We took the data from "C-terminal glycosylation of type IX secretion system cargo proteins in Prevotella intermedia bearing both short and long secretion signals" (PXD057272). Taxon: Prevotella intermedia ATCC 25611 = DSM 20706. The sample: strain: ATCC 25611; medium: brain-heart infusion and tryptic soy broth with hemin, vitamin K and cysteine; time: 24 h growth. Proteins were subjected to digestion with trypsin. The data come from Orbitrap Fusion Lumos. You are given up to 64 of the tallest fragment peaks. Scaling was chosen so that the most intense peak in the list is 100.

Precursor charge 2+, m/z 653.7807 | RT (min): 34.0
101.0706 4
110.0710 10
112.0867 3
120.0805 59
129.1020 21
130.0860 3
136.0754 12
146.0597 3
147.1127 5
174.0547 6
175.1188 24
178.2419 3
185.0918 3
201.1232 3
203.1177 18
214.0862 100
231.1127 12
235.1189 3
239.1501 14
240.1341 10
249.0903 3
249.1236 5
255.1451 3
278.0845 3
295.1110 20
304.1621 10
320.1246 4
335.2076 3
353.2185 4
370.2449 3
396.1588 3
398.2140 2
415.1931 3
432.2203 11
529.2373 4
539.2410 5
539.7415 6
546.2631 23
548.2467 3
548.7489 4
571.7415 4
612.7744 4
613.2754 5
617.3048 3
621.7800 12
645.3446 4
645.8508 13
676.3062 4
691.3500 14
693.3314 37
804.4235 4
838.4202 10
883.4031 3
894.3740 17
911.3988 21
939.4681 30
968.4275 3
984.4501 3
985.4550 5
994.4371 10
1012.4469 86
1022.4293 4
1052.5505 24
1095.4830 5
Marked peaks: y1 (175.12); y2 (304.16); y3 (432.22); y4 (546.26); y5 (693.33); y6 (911.40); y7 (1012.45); b2 (295.11); b3 (396.16); y3-NH3 (415.19); y4-NH3 (529.24); y5-NH3 (676.31); y6-NH3 (894.37); y7-H2O (994.44); y8-CH4SO (1095.48); b2-CH4SO (231.11); p-CH4SO++ (621.78); int M[Oxidation]T (249.09); int TW[Dioxidation] (320.12); Imm-Q (101.07); Imm-R-NH3 (112.09); Imm-F (120.08)
Possible sequences:
- FM[Oxidation]TW[Dioxidation]FNQER [90%]
Modifications: oxidation on M2 and dioxidation on W4 | Elemental formula: C58H79N15O18S | Calculated mass: 1305.5448 Da | Error: +1.5 ppm | Share of listed intensity explained: 49% | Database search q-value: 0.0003